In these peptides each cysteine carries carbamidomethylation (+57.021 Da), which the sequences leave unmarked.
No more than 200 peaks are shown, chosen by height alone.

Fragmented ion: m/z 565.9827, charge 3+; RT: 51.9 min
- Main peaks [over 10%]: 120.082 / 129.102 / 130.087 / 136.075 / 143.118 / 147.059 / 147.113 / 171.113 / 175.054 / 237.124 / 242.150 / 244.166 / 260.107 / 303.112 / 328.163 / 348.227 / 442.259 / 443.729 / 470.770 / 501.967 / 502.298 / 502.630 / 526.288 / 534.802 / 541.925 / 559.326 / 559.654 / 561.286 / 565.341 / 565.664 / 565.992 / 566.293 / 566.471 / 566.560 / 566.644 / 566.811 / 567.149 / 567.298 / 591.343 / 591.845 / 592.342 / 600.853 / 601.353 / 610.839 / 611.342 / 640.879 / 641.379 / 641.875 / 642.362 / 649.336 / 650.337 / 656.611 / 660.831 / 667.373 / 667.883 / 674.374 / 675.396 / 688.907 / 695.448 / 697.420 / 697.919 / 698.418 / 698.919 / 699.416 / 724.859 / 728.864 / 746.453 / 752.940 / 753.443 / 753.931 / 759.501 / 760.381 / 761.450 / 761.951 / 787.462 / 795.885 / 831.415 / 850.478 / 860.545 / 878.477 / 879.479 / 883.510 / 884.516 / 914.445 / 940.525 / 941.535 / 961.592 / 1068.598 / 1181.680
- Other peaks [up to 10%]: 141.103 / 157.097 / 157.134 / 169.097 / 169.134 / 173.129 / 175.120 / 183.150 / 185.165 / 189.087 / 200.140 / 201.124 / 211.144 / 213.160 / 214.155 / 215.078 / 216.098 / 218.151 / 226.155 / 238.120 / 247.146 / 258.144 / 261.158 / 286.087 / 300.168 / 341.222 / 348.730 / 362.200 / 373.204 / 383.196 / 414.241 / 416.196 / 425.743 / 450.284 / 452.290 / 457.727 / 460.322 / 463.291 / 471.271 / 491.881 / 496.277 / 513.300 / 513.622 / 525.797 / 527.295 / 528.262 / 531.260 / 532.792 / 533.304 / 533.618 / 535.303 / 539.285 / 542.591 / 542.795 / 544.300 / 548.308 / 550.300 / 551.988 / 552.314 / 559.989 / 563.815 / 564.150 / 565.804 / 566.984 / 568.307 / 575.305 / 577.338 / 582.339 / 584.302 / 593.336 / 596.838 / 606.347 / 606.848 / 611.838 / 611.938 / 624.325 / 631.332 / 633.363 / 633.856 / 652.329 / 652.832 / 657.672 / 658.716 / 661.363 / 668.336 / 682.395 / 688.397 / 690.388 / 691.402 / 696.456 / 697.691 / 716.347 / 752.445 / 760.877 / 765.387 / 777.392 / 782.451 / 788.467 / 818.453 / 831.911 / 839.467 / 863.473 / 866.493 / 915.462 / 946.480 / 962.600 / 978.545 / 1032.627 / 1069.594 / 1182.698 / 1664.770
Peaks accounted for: y1 +K (147.113) | y2 +A (218.151) | y7 (746.453) | y8 +H (883.510) | y8++ (442.259) | y9 +G (940.525) | y9++ (470.770) | y10 +Q (1068.598) | y10++ (534.802) | y11 +L (1181.680) | y11++ (591.343) | y12++ +V (640.879) | y13++ +I (697.420) | y14++ +Q (761.450) | b1 +(+43.01)-M (175.054) | b2 +Q (303.112) | b3 +I (416.196) | y1-H2O (129.102) | y1-NH3 (130.087) | y2-H2O (200.140) | y2-NH3 (201.124) | y8-NH3 (866.493) | y10-H2O++ (525.797) | y10-NH3++ (526.288) | y11-H2O++ (582.339) | y13-NH3++ (688.907) | y14-H2O++ (752.445) | y14-NH3++ (752.940) | b2-NH3 (286.087) | b11-NH3++ (631.332) | a1 (147.059) | int(IV-CO) (185.165) | int(IV) (213.160) | int(QI-CO) (214.155) | int(QI) (242.150) | y9++ M+1 (471.271) | y10++ M+1 (535.303) | y11++ M+1 (591.845) | y11++ M+2 (592.342) | y12++ M+1 (641.379) | y12++ M+2 (641.875) | y13++ M+1 (697.919) | y13++ M+2 (698.418) | y13++ M+3 (698.919) | y14-NH3++ M+1 (753.443) | y14++ M+1 (761.951) | y8 M+1 (884.516) | y9 M+1 (941.535) | y10 M+1 (1069.594)
Possible identities:
* (+43.01)-MQIVLQGHATRVTAK, probability 0.99
Chemical formula: C72H126N24O21S | Stretches of unproven order: A9-T13

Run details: Sample source (organism): Homo sapiens. Experimental condition: strain: U2OS; treatment: hydroxyurea; time: 2 h; extract: His10-SUMO-2 conjugate purification (denaturing). Protease: trypsin. Fragmentation | HCD.